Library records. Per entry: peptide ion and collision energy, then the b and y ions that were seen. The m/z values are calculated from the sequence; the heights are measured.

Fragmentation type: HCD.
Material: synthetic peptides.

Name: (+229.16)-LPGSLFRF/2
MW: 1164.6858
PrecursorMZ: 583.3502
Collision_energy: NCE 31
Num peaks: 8
166.086 1 y1
343.254 25 b1
500.811 7 b7^2+
584.361 100 b4
697.445 9 b5
726.393 1 y6
823.446 40 y7
844.513 4 b6

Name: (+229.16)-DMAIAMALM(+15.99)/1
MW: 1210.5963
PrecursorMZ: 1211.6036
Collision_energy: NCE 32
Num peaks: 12
166.053 2 y1
279.137 3 y2
345.197 13 b1
350.174 1 y3
476.238 18 b2
481.215 1 y4
547.275 66 b3
660.359 77 b4
731.396 100 b5
862.436 71 b6
933.474 77 b7
1046.558 26 b8

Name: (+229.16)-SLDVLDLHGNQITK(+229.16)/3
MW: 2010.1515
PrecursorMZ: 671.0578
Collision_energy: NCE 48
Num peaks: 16
317.202 18 b1
376.276 28 y1
430.286 10 b2
477.323 33 y2
545.313 100 b3
561.821 2 b8^2+
590.332 2 b9^2+
590.407 12 y3
644.382 39 b4
647.354 2 b10^2+
718.466 3 y4
757.466 11 b5
832.509 2 y5
872.493 85 b6
889.530 6 y6
985.577 11 b7

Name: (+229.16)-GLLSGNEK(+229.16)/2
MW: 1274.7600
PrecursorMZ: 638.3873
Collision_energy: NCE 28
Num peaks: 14
287.192 27 b1
376.276 73 y1
400.276 76 b2
505.318 17 y2
513.360 81 b3
600.392 33 b4
619.361 11 y3
657.413 12 b5
676.383 48 y4
763.415 100 y5
771.456 16 b6
876.499 60 y6
900.499 49 b7
989.583 17 y7

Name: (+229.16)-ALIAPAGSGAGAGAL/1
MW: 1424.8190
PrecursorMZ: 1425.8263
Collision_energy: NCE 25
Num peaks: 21
301.207 6 b1
414.291 16 b2
516.278 2 y7
527.375 42 b3
598.413 100 b4
603.310 1 y8
660.331 4 y9
695.465 3 b5
766.502 22 b6
823.524 10 b7
828.421 75 y11
899.458 34 y12
910.556 19 b8
967.577 8 b9
1012.542 4 y13
1038.615 24 b10
1095.636 10 b11
1125.626 5 y14
1166.673 27 b12
1223.695 11 b13
1294.732 24 b14

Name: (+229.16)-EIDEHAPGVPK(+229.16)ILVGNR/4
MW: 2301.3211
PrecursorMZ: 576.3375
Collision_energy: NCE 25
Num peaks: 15
427.216 45 b5^2+
460.296 11 y11^3+
462.735 57 b6^2+
483.975 3 y12^3+
529.661 2 y13^3+
563.369 13 y8^2+
572.675 17 y14^3+
587.324 19 b3
589.306 3 b9^2+
641.414 4 y10^2+
689.940 100 y11^2+
716.366 10 b4
725.459 14 y12^2+
853.425 3 b5
924.462 5 b6

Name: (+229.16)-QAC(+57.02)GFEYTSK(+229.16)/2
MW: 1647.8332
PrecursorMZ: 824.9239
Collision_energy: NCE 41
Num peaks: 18
358.229 100 b1
376.276 41 y1
429.266 39 b2
463.308 43 y2
564.355 39 y3
589.297 25 b3
646.318 32 b4
727.419 33 y4
793.386 28 b5
856.461 20 y5
922.429 52 b6
1003.530 4 y6
1060.551 15 y7
1085.492 17 b7
1186.540 8 b8
1220.582 11 y8
1273.572 4 b9
1291.619 23 y9

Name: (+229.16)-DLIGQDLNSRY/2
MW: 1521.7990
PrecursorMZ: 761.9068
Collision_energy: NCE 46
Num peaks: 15
182.081 2 y1
338.182 4 y2
345.197 100 b1
425.214 5 y3
458.281 56 b2
539.257 2 y4
571.365 30 b3
628.387 15 b4
652.341 20 y5
756.445 6 b5
767.368 1 y6
871.472 25 b6
952.448 3 y8
1065.532 2 y9
1178.616 4 y10

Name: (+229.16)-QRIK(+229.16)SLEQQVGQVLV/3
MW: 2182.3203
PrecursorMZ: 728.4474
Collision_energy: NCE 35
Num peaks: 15
118.086 3 y1
231.170 25 y2
492.840 2 b4^2+
514.330 2 b2
515.319 3 y5
592.898 2 b6^2+
657.419 11 b7^2+
721.448 16 b8^2+
785.477 49 b9^2+
835.012 24 b10^2+
835.506 17 y13^2+
863.522 51 b11^2+
913.557 35 y14^2+
927.552 100 b12^2+
977.086 22 b13^2+

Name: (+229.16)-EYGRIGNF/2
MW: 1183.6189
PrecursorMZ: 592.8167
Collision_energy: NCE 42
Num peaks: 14
166.086 25 y1
280.129 11 y2
337.151 5 y3
359.213 100 b1
368.203 59 b4^2+
450.235 5 y4
453.256 11 b6^2+
510.277 14 b7^2+
522.276 50 b2
579.298 48 b3
606.336 5 y5
663.357 16 y6
826.421 43 y7
905.504 2 b6

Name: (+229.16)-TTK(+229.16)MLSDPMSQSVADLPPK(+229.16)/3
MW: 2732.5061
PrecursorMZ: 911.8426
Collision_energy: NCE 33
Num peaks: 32
237.168 1 y2^2+
285.694 8 y3^2+
331.218 5 b1
376.276 75 y1
395.265 3 b3^2+
432.266 2 b2
460.786 9 b4^2+
473.328 45 y2
517.328 7 b5^2+
560.844 7 b6^2+
570.381 78 y3
618.357 100 b7^2+
666.883 7 b8^2+
683.465 13 y4
732.404 10 b9^2+
775.920 7 b10^2+
789.523 4 b3
798.492 5 y5
839.949 7 b11^2+
869.529 7 y6
883.465 7 b12^2+
907.482 2 y15^2+
920.564 7 b4
932.999 2 b13^2+
968.598 2 y7
1026.031 6 b15^2+
1033.648 6 b5
1055.630 2 y8
1082.573 2 b16^2+
1120.680 4 b6
1235.707 29 b7
1463.800 2 b9

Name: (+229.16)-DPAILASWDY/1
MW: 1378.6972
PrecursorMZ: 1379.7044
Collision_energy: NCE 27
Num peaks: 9
345.197 35 b1
513.287 19 b3
626.371 67 b4
739.455 83 b5
810.492 93 b6
897.524 64 b7
1035.515 38 y9
1083.604 25 b8
1198.631 100 b9

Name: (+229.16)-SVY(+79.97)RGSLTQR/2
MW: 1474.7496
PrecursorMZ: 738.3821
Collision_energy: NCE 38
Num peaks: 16
175.119 100 y1
303.178 20 y2
317.202 32 b1
404.225 28 y3
416.271 15 b2
517.309 13 y4
536.773 6 b7^2+
587.297 8 b8^2+
604.341 15 y5
651.326 42 b9^2+
661.363 34 y6
815.401 11 b4
1060.494 7 y8
1072.539 7 b7
1173.587 5 b8
1301.645 26 b9

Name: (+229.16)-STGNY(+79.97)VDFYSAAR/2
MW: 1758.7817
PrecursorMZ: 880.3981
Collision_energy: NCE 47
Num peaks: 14
175.119 100 y1
246.156 19 y2
317.202 56 b1
404.225 20 y4
418.250 17 b2
475.271 14 b3
567.289 11 y5
589.314 66 b4
714.357 68 y6
829.384 4 y7
832.344 25 b5
928.452 3 y8
931.412 3 b6
1046.439 20 b7